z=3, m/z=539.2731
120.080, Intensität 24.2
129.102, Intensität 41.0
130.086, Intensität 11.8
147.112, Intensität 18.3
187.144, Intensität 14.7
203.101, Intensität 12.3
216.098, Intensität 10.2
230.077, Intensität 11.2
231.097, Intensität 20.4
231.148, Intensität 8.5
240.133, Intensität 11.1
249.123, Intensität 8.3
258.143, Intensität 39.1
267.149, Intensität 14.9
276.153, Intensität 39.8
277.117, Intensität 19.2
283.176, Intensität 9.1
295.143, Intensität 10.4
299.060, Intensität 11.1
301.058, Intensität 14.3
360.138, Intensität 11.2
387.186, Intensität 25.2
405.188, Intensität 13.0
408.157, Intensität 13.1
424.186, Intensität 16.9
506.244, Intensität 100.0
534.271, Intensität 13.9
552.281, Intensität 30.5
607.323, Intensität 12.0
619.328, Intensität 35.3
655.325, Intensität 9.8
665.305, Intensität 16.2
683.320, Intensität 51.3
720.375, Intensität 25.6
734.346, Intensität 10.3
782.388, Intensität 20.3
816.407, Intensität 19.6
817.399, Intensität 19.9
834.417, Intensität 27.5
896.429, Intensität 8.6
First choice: KFFEMVNTITEEK
Certainty: firm
Modifications: none
Precursor error: +0.7 ppm
Bond coverage: 9 of 12
Taxon: Canis lupus
Neutral mass: 1614.797 Da
Fragment assignments:
120.080 → immonium F
129.102 → y1-H2O
130.086 → y1-NH3
147.112 → y1
203.101 → y3++
216.098 → internal-NT
231.097 → internal-TE
249.123 → internal-FE-CO
258.143 → y2-H2O
267.149 → internal-FF-CO
276.153 → y2
277.117 → internal-FE
295.143 → internal-FF
360.138 → internal-TEE
387.186 → y3-H2O
408.157 → internal-FEM
424.186 → internal-FFE
506.244 → y4
534.271 → b4-H2O
552.281 → b4
619.328 → y5
655.325 → a5
665.305 → b5-H2O
683.320 → b5
720.375 → y6
782.388 → b6
816.407 → y7-H2O
817.399 → y7-NH3
834.417 → y7
896.429 → b7

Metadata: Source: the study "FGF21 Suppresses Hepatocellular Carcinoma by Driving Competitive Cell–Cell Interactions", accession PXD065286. Species: Canis lupus familiaris. The study asks how oncogenic hepatocytes trigger cell competition through FGF21, and whether S-nitrosylation of ASK1 drives this. This proteomics run maps S-nitrosylated cysteines on FLAG-tagged canine ASK1 from MDCK cells after tetracycline-induced Scrib knockdown. The protein sample was treated with trypsin for digestion. Data were collected on Q Exactive.